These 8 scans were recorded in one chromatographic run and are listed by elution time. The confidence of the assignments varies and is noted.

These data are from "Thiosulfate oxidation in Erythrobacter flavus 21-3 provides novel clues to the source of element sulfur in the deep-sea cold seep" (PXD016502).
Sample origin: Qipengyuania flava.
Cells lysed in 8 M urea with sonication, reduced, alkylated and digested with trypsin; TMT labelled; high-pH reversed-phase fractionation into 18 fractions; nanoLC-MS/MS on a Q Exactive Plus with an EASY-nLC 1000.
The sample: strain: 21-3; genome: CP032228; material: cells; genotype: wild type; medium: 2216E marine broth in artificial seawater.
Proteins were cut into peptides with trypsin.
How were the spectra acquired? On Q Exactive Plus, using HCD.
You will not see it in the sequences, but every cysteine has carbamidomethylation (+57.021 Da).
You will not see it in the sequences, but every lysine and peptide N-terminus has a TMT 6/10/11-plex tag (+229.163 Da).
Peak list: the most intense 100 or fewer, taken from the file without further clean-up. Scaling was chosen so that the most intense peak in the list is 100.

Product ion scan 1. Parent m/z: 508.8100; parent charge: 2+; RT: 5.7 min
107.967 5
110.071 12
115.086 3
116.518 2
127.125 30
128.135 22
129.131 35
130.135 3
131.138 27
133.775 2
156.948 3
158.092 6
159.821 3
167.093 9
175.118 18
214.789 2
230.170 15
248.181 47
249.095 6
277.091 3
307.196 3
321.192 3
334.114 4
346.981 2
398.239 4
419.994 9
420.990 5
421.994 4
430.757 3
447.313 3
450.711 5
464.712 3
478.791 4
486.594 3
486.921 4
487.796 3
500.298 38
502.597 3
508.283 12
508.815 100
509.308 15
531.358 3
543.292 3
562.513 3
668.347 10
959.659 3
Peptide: unknown

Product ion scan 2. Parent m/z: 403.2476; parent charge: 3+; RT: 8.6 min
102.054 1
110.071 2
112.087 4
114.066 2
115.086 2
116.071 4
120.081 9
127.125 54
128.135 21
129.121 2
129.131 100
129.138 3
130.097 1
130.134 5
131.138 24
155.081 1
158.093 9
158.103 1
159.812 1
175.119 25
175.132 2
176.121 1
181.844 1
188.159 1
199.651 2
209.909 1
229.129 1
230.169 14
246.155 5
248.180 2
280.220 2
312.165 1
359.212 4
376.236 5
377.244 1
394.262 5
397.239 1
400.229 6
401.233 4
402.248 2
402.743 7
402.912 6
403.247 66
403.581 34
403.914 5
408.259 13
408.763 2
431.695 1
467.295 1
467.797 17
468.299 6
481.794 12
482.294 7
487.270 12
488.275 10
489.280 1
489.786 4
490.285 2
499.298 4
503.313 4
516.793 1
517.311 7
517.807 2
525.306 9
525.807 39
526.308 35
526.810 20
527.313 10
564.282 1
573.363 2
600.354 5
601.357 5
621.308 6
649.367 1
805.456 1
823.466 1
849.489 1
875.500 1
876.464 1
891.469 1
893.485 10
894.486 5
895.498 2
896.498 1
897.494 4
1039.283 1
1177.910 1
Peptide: KGGGGFAR (fair)
Peak assignments:
y1: 175.119
y2: 246.155
y6: 564.282
y7: 621.308
b5++: 408.259
b6++: 481.794
b7++: 517.311
y1-NH3: 158.093
y2-NH3: 229.129
precursor-H2O+++: 397.239
precursor+++: 403.247
immonium R-NH3: 112.087
immonium F: 120.081
intact tag: 230.169
reporter: 127.125
reporter: 128.135
reporter: 129.131
reporter: 129.138
reporter: 130.134
reporter: 131.138
y1 isotope: 176.121
precursor+++ isotope: 403.581
precursor+++ 2nd isotope: 403.914
b5++ isotope: 408.763
b6++ isotope: 482.294

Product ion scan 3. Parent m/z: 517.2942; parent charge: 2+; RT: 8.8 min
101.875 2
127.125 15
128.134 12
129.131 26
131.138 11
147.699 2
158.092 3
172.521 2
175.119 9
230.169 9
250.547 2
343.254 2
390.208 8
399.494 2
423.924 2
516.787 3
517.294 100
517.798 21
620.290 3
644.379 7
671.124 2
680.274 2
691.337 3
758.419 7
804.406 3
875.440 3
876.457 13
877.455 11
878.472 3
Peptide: LATEGGTR (good)
Peak assignments:
y1: 175.119
y4: 390.208
y6: 620.290
y7: 691.337
b1: 343.254
b4: 644.379
b6: 758.419
y1-NH3: 158.092
precursor++: 517.294
intact tag: 230.169
reporter: 127.125
reporter: 128.134
reporter: 129.131
reporter: 131.138
precursor++ isotope: 517.798

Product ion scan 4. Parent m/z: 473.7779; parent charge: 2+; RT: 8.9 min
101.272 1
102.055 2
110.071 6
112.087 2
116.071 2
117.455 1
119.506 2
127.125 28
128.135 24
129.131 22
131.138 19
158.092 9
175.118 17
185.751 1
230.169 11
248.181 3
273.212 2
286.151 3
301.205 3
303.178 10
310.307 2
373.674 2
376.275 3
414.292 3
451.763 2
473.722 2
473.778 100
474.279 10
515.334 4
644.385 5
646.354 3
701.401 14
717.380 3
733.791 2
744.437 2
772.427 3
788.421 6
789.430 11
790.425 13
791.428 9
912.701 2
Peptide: ALTEGAR (good)
Peak assignments:
y1: 175.118
y3: 303.178
y6: 646.354
b1: 301.205
b2: 414.292
b3: 515.334
b4: 644.385
b5: 701.401
b6: 772.427
y1-NH3: 158.092
y3-NH3: 286.151
a1: 273.212
precursor++: 473.778
immonium E: 102.055
immonium R-NH3: 112.087
intact tag: 230.169
reporter: 127.125
reporter: 128.135
reporter: 129.131
reporter: 131.138
precursor++ isotope: 474.279

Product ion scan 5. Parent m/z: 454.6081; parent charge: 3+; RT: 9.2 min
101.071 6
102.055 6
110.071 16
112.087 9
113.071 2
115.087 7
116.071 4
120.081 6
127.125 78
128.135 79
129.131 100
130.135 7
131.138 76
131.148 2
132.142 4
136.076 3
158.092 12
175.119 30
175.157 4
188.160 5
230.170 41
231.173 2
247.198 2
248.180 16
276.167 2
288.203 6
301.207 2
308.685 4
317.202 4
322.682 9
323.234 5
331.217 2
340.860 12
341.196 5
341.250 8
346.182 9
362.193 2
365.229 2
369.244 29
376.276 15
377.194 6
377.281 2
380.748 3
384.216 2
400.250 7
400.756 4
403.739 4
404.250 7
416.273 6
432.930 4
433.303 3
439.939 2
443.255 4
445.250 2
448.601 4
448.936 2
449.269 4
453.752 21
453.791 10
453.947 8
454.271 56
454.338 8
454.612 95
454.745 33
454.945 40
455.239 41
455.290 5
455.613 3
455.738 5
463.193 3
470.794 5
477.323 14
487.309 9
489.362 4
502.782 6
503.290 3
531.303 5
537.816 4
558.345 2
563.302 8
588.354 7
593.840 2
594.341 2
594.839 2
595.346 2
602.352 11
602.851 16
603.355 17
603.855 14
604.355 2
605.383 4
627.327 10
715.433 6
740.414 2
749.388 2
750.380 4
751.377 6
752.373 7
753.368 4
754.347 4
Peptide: REELQTK (tentative)
Peak assignments:
y1: 376.276
y2: 477.323
y3: 605.383
b3++: 322.682
b5++: 443.255
y3-NH3: 588.354
b3-NH3: 627.327
b4-NH3: 740.414
precursor+++: 454.612
immonium Q: 101.071
immonium E: 102.055
immonium R-NH3: 112.087
intact tag: 230.170
reporter: 127.125
reporter: 128.135
reporter: 129.131
reporter: 130.135
reporter: 131.138
reporter: 131.148
reporter isotope: 132.142
intact tag isotope: 231.173
y1 isotope: 377.281
precursor+++ isotope: 454.945

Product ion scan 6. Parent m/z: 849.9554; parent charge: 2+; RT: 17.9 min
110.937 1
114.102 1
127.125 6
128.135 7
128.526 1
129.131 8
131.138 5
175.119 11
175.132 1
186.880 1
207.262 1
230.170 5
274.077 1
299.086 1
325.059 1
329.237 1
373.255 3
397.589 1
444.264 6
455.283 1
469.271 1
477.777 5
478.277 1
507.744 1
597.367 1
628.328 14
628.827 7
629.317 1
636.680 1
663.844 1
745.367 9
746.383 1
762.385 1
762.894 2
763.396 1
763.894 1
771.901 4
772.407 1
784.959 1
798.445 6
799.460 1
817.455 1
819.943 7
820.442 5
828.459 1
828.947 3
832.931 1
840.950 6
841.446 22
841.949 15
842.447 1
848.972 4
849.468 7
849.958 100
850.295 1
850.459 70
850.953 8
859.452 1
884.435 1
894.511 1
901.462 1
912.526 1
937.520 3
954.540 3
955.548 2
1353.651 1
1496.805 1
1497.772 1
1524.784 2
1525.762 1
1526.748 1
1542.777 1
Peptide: VDWDRPAQEVVR (fair)
Peak assignments:
y1: 175.119
y3: 373.255
y7: 798.445
y8: 954.540
y8++: 477.777
y10++: 628.328
b1: 329.237
b2: 444.264
b4: 745.367
b5: 901.462
b9++: 663.844
b11: 1524.784
b11++: 762.894
y8-NH3: 937.520
y11-NH3: 1353.651
b5-NH3: 884.435
a11: 1496.805
precursor-H2O++: 840.950
precursor-NH3++: 841.446
precursor++: 849.958
intact tag: 230.170
reporter: 127.125
reporter: 128.135
reporter: 129.131
reporter: 131.138
y8++ isotope: 478.277
y10++ isotope: 628.827
b11++ isotope: 763.396
b11++ 2nd isotope: 763.894
precursor-NH3++ isotope: 841.949
precursor-NH3++ 2nd isotope: 842.447
precursor++ isotope: 850.459
y8 isotope: 955.548

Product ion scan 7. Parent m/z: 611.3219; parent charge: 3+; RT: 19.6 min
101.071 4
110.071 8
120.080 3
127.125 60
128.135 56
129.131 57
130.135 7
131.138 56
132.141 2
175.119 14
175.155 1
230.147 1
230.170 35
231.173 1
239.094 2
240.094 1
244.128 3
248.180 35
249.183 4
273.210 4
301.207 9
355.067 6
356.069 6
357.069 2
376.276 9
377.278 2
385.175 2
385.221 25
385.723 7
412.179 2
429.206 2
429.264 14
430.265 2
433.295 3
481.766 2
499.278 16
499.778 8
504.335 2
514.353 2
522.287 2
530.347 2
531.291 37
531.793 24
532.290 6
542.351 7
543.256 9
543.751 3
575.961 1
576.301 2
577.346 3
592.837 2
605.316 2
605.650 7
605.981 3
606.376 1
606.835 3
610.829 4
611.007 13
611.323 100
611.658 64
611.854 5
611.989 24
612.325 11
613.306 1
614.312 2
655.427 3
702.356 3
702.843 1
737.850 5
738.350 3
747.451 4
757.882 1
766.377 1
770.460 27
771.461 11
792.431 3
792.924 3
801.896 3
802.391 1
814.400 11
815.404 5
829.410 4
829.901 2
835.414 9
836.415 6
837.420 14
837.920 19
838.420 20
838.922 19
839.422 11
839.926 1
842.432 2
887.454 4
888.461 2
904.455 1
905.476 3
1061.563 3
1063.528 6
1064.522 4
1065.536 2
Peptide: no reliable match

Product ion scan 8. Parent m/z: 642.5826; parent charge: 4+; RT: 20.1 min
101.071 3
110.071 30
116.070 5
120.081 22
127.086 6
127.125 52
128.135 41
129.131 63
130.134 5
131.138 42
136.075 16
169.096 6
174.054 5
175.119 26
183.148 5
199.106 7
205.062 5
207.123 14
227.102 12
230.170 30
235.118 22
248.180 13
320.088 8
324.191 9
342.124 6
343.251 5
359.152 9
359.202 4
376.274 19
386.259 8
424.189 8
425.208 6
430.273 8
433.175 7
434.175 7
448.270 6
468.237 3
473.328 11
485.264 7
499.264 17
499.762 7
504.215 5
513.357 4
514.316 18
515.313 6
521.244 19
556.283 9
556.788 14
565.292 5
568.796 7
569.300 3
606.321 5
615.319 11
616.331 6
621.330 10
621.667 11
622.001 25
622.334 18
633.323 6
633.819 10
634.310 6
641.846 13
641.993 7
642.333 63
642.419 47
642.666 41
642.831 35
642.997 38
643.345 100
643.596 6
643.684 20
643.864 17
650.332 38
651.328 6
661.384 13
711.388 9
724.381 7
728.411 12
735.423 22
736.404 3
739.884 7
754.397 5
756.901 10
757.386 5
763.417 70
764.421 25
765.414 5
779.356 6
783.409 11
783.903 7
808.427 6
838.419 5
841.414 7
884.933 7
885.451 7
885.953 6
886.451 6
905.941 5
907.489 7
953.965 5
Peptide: GVQFPEDSGPLAHPIRPDSYR (fair)
Peak assignments:
y1: 175.119
y3: 425.208
y10++: 606.321
y12++: 711.388
y13++: 739.884
y14++: 783.409
y17++: 953.965
b2: 386.259
b3: 514.316
b4: 661.384
immonium Q: 101.071
immonium H: 110.071
immonium F: 120.081
immonium Y: 136.075
intact tag: 230.170
reporter: 127.125
reporter: 128.135
reporter: 129.131
reporter: 130.134
reporter: 131.138